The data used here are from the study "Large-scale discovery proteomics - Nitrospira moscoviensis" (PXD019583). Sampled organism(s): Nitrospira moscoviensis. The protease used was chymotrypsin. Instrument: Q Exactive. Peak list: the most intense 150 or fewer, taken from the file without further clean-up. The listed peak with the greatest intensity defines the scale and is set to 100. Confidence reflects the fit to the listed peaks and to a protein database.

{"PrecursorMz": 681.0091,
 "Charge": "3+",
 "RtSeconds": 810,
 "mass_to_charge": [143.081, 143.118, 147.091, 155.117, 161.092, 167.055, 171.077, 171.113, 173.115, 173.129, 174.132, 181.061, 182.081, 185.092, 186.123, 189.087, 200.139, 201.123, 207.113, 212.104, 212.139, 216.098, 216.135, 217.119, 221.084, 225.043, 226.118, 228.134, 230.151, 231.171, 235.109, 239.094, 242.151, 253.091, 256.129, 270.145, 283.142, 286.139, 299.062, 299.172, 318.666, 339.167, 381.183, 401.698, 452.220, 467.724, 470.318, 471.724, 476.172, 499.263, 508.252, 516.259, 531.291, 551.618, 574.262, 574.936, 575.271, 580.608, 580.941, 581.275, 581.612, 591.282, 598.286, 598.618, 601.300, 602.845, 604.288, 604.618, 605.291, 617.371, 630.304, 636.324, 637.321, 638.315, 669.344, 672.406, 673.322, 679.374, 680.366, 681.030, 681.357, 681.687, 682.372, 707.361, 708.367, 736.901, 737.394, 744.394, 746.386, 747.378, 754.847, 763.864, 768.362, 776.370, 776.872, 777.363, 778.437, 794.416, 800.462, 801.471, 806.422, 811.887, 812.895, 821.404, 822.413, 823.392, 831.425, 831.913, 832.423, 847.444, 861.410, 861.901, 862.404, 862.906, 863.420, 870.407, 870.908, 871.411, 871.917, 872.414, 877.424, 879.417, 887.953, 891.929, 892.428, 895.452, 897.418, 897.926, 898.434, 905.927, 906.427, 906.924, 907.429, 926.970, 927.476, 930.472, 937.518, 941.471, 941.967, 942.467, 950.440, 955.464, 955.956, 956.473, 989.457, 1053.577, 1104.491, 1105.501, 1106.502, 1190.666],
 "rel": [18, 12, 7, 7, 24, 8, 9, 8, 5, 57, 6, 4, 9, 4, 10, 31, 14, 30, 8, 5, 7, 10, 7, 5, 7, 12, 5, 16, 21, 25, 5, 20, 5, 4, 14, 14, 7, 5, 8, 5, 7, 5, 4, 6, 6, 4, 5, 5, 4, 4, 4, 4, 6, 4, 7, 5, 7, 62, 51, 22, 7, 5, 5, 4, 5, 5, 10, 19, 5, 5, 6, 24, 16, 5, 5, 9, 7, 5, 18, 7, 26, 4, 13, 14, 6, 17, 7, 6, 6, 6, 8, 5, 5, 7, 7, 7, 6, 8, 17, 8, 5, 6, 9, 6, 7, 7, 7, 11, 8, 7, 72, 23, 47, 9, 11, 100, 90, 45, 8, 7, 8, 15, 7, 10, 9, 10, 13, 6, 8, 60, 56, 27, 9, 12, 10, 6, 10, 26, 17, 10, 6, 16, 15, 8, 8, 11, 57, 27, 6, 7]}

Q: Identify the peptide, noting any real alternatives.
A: STVSRSQDQDHQRVDAVL
Confidence: 0.99

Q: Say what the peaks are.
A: y2 (231.171), y6 (672.406), y7 (800.462), y8 (937.518), y16++ (926.970), b2 (189.087), b5 (531.291), b7 (746.386), b8 (861.410), b9 (989.457), b10 (1104.491), b14++ (812.895), b15++ (870.407), b16++ (905.927), b17++ (955.464), b2-H2O (171.077), b3-H2O (270.145), b6-NH3 (601.300), b13-NH3++ (754.847), b15-NH3++ (861.901), b16-NH3++ (897.418), a2 (161.092), int AV-CO (143.118), int AV (171.113), int TV-CO (173.129), int TV (201.123), int SQ (216.098), int VDA (286.139), int QRVD (499.263), int TV-CO isotope (174.132), y7 isotope (801.471), b15-NH3++ isotope (862.404), b15-NH3++ 2nd isotope (862.906), b15++ isotope (870.908), b15++ 2nd isotope (871.411), b15++ 3rd isotope (871.917), b16-NH3++ isotope (897.926), b16-NH3++ 2nd isotope (898.434), b16++ isotope (906.427), b16++ 2nd isotope (906.924), b16++ 3rd isotope (907.429), y16++ isotope (927.476), b10 isotope (1105.501), b10 2nd isotope (1106.502)

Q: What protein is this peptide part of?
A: Putative Tol-Pal system protein YbgF (NITMOv2_3693, A0A0K2GGJ8), residues 41 to 58.

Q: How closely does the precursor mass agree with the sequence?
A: Compared with the calculated m/z (681.0068), the error amounts to +3.4 ppm.